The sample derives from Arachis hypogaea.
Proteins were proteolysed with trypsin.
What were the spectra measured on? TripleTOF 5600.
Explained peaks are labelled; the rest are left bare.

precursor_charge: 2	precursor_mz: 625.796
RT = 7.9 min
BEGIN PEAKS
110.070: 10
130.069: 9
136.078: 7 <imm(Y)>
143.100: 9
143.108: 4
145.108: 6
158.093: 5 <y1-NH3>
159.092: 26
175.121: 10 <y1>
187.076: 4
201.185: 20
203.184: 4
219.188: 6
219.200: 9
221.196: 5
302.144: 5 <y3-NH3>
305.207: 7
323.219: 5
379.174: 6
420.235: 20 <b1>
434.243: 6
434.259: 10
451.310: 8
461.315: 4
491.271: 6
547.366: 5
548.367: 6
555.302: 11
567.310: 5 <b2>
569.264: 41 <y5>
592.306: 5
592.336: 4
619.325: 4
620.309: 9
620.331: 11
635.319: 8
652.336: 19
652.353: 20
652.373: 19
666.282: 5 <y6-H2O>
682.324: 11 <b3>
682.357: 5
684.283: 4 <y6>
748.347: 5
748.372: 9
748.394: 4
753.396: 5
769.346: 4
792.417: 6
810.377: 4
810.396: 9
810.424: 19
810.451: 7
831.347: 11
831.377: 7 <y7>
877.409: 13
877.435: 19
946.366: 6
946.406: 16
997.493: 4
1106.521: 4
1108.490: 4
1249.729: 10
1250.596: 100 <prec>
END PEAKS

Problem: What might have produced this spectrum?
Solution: [iTRAQ8plex]-DFN[Deamidated]SYGSR
Certainty: very likely, 95%